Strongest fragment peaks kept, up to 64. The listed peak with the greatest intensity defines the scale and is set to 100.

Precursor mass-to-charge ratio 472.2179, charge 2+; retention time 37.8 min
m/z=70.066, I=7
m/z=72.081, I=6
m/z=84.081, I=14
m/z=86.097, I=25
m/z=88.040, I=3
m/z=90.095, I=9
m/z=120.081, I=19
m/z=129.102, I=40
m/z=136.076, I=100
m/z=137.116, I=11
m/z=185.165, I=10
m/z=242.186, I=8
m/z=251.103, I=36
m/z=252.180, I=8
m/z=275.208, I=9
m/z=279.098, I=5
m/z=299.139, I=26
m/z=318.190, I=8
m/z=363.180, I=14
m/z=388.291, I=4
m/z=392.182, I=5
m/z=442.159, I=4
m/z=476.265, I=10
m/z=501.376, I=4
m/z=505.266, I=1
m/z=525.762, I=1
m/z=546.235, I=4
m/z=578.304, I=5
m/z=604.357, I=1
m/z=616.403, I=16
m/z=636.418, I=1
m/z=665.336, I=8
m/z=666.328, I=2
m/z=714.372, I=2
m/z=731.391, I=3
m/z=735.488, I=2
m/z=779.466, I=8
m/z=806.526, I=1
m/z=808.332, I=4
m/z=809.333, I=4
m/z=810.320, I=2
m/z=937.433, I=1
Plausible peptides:
* DYSPYYK[Label:13C(6)15N(2)] [0.35]
Precursor neutral mass: 942.421 Da
Annotation: 318.19 y2; 578.30 y4; 665.34 y5; 279.10 b2; 137.12 y1-H2O; 88.04 a1; 251.10 a2; 70.07 imm(P); 136.08 imm(Y)

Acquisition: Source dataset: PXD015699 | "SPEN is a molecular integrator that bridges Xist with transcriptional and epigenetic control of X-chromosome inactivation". This sample is of Mus musculus origin. Sample conditions: material: nuclear extract; extract: GFP-trap immunoprecipitate. The proteins underwent trypsin digestion. Data were collected with HCD fragmentation on Q Exactive HF-X.